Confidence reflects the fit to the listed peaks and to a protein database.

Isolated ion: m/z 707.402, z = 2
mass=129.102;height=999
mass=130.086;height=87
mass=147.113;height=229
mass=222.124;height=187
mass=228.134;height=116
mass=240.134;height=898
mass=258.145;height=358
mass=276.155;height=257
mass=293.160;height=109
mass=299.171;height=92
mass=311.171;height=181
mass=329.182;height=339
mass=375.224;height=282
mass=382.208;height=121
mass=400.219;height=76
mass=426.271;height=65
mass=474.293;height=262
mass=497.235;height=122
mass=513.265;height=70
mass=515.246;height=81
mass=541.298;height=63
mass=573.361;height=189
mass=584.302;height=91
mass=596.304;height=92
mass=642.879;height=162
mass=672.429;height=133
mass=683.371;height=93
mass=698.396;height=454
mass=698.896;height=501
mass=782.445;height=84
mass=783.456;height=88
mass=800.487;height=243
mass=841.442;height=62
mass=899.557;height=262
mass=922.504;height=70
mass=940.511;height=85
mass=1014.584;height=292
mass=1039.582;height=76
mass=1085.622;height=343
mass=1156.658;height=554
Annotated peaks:
147.113  y1 +K
276.155  y2 +E
375.224  y3 +V
474.293  y4 +V
573.361  y5 +V
672.429  y6 +V
800.487  y7 +Q
899.557  y8 +V
1014.584  y9 +D
1085.622  y10 +A
1156.658  y11 +A
642.879  y12(2+) +K
258.145  b2 +EK
329.182  b3 +A
400.219  b4 +A
515.246  b5 +D
841.442  b8 +VQV
940.511  b9 +V
1039.582  b10 +V
129.102  y1-H2O
130.086  y1-NH3
783.456  y7-NH3
240.134  b2-H2O
311.171  b3-H2O
382.208  b4-H2O
497.235  b5-H2O
596.304  b6-H2O
922.504  b9-H2O
698.396  prec-H2O(2+)
228.134  VQ internal
426.271  VQVV internal
698.896  prec-H2O(2+) M+1
Match: EKAADVQVVVVEK
Certainty: secure
Molecular formula: C62H108N16O21 | Explained intensity: 91% | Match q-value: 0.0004 | Species: Burkholderia thailandensis | Measured neutral mass: 1412.789 Da

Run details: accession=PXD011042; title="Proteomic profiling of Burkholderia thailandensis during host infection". The study covers Homo sapiens and Burkholderia thailandensis. The study applies BONCAT labelling (azidonorleucine incorporated through an engineered methionyl-tRNA synthetase, then biotin click chemistry and streptavidin enrichment) to Burkholderia thailandensis. It profiles the bacterial proteome during infection of A549 human lung epithelial cells and compares it with bacterial monoculture in LB. Input lysates and enriched eluates were analysed, with three biological replicates per condition for the quantitative comparison. Experimental condition: extract: total lysate (input); fraction: gel band 10. Cleaved with trypsin. The instrument was Q Exactive.